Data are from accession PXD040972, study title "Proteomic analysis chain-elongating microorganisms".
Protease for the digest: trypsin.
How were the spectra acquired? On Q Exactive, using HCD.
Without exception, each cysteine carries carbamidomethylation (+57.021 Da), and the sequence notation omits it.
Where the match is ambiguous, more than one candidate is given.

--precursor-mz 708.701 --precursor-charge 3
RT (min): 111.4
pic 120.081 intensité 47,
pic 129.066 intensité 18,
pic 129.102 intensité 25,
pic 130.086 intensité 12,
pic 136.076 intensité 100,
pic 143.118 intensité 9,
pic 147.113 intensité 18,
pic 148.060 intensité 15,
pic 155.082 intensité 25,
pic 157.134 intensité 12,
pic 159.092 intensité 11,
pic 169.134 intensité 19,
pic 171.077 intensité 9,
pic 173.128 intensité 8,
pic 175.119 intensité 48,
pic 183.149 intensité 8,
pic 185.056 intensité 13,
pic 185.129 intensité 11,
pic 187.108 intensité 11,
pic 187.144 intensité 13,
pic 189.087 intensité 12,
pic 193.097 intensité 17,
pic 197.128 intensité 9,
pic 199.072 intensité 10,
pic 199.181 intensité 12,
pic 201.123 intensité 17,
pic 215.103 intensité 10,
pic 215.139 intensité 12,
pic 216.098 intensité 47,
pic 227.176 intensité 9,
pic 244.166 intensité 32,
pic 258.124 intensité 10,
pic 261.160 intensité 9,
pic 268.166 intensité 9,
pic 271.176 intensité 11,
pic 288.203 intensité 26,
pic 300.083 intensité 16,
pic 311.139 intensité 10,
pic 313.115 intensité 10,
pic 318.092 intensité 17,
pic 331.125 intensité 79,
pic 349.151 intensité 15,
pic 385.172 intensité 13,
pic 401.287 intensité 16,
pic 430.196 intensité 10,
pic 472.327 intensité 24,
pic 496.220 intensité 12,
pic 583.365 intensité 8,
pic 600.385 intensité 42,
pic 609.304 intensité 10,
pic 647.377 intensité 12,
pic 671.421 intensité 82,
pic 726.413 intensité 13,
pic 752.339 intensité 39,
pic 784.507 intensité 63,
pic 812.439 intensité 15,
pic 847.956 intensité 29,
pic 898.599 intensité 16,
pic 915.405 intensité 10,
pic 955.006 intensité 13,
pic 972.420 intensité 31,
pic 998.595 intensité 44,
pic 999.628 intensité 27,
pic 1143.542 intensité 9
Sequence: no peptide assigned
Neutral mass: 2123.081 Da